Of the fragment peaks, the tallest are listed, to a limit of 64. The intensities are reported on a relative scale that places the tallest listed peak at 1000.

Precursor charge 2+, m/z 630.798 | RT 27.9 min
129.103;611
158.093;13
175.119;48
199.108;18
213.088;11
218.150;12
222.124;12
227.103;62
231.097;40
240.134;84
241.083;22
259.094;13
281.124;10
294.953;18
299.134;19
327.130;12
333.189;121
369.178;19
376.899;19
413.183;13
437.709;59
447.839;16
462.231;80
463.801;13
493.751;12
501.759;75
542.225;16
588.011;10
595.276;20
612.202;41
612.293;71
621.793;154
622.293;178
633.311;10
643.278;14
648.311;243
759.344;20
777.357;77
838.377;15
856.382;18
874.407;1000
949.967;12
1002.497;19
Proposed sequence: EEKPEWETGR, probability 99%
Matched intensity: 69%; Bonds covered: 7 of 9; Precursor neutral mass: 1259.581 Da
Marked peaks: y1-NH3 at 158.093, y1 at 175.119, internal PE-CO at 199.108, internal PE at 227.103, a2 at 231.097, b2-H2O at 241.083, b2 at 259.094, y3 at 333.189, b3-H2O at 369.178, internal PEW at 413.183, y7++ at 437.709, y4 at 462.231, y8++ at 501.759, internal PEWE at 542.225, b5-H2O at 595.276, prec-H2O++ at 621.793, prec-NH3++ at 622.293, internal PEWET at 643.278, y5 at 648.311, y6-H2O at 759.344, y6 at 777.357, y7 at 874.407, y8 at 1002.497

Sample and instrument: Species of origin: Homo sapiens. Digestion was done with trypsin. Fragmented by HCD.